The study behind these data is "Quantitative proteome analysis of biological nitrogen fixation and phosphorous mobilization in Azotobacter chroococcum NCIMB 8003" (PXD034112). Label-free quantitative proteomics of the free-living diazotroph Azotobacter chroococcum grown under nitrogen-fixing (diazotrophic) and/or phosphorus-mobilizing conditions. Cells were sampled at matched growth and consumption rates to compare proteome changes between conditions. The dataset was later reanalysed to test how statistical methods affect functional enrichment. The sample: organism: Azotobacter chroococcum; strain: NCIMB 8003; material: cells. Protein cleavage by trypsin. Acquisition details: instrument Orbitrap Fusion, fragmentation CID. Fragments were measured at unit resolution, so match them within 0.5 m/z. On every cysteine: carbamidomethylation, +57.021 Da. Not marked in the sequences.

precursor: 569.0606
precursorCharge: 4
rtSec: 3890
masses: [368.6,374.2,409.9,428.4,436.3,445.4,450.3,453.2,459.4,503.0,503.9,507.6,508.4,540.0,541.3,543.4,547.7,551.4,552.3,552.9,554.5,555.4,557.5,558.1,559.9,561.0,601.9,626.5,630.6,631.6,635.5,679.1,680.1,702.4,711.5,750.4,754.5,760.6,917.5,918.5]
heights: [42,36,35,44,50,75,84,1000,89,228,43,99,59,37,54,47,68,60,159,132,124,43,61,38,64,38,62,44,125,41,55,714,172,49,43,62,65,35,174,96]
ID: LKYTFTYPGVVGEFPGWRR
Match confidence: fairly high
Modified residues: none; Molecular formula: C110H157N27O26; Calculated mass: 2272.1793 Da; Cleavages seen: 6 of 18; Observed mass: 2272.213 Da
Fragment assignments:
* 453.2 = y12^3
* 459.4 = b7^2
* 503.0 = y8^2
* 507.6 = y13^3 or b8^2
* 552.3 = y9^2
* 601.9 = y10^2
* 630.6 = y11^2
* 679.1 = y12^2
* 754.5 = b6
* 760.6 = y13^2
* 917.5 = b7
* 918.5 = b7 13C